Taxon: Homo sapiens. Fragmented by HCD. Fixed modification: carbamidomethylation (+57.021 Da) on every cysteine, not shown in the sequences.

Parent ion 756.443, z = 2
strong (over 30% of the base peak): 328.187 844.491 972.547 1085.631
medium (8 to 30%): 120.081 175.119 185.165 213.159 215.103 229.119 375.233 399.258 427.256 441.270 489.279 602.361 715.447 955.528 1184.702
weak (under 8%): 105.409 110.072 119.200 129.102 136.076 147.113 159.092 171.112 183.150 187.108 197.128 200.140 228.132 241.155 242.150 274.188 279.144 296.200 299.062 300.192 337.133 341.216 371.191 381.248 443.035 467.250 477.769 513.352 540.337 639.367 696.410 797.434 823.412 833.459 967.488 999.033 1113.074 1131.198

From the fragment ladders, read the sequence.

Precursor at m/z 756.443 and 2+, hence neutral mass 1510.871 Da.

With water plus a proton (19.018) as the starting point, the y ladder from the C-terminus reads:
y1 175.119: +156.101 = R
y2 274.188: +99.069 = V
y3 375.233: +101.045 = T
y4 489.279: +114.046 = N
y5 602.361: +113.082 = L/I
y6 715.447: +113.086 = L/I
y7 844.491: +129.044 = E
y8 972.547: +128.056 = Q
y9 1085.631: +113.084 = L/I
y10 1184.702: +99.071 = V
MH+ exceeds the last y ion by 327.18, corresponding to residues left unassigned

From a start of one proton (1.007), the b ions read from the N-terminal end:
b2 215.103: +214.096 = a gap that fits D + V (order open)
b3 328.187: +113.084 = L/I
b4 427.256: +99.069 = V
b5 540.337: +113.081 = L/I
b7 797.434: +257.097 = a gap that fits A + W, or C(+57.02) + P, or E + Q (order open)

So far the sequence reads {214.096}LVLQELLNTVR, with masses in place of the unread parts. Any L could be I.

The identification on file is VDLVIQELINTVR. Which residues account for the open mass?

214.096: VD, 214.095 by calculation
Peptide mass: 1510.872 Da (calculated).

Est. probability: 99%
Fragment matches:
  175.119 y_1
  185.165 int. LV-CO
  187.108 a_2
  200.140 int. IN-CO
  213.159 int. LV
  215.103 b_2
  228.132 int. IN
  229.119 int. DL
  242.150 int. IQ
  274.188 y_2
  300.192 a_3
  328.187 b_3
  341.216 int. VIQ
  371.191 int. IQE
  375.233 y_3
  399.258 a_4
  427.256 b_4
  441.270 int. DLVI
  477.769 y_8-H2O++
  489.279 y_4
  540.337 b_5
  602.361 y_5
  715.447 y_6
  797.434 b_7
  844.491 y_7
  955.528 y_8-NH3
  972.547 y_8
  1085.631 y_9
  1184.702 y_10